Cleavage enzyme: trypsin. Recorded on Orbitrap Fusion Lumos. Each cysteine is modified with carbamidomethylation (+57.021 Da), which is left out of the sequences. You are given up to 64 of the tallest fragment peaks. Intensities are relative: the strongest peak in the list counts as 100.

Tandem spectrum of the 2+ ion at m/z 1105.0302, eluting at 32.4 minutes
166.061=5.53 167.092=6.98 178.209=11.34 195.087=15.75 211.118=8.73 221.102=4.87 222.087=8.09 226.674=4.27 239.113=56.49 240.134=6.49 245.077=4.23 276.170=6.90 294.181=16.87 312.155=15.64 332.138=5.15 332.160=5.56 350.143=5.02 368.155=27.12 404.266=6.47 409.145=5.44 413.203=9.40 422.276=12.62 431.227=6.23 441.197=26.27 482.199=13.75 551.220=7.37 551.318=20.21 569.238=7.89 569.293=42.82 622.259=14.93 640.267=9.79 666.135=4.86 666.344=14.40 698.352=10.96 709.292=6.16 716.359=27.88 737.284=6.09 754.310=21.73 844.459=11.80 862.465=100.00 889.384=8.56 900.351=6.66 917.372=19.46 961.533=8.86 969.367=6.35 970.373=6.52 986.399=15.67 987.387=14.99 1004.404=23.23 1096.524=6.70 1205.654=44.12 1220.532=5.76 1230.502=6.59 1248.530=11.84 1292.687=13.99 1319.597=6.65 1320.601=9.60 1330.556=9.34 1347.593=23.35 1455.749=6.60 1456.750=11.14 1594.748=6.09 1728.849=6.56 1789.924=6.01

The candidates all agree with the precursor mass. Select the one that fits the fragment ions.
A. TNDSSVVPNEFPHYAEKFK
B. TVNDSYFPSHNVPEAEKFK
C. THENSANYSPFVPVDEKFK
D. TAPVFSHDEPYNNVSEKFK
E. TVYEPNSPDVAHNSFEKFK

C fits best. Matched b and y ions per candidate: 3 for A, 3 for B, 18 for C, 3 for D and 3 for E.

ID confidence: confident, 99%
Explained peaks: 211.118 (a2), 221.102 (b2-H2O), 239.113 (b2), 245.077 (int(DE)), 276.170 (y2-H2O), 294.181 (y2), 312.155 (int(PVD)), 332.160 (int(SPF)), 350.143 (b3-H2O), 368.155 (b3), 404.266 (y3-H2O), 422.276 (y3), 431.227 (int(SPFV)), 441.197 (int(PVDE)), 482.199 (b4), 551.220 (b5-H2O), 551.318 (y4), 569.293 (int(PVDEK)), 622.259 (b6-H2O), 640.267 (b6), 666.344 (y5), 716.359 (int(PVDEKF)), 737.284 (b7-NH3), 754.310 (b7), 844.459 (y7-H2O), 862.465 (y7), 889.384 (a8), 900.351 (b8-NH3), 917.372 (b8), 961.533 (y8), 986.399 (b9-H2O), 987.387 (b9-NH3), 1004.404 (b9), 1096.524 (precursor-NH3^2), 1205.654 (y10), 1220.532 (a11), 1248.530 (b11), 1292.687 (y11), 1319.597 (a12), 1320.601 (a12 iso1), 1330.556 (b12-NH3), 1347.593 (b12), 1455.749 (y12), 1456.750 (y12 iso1)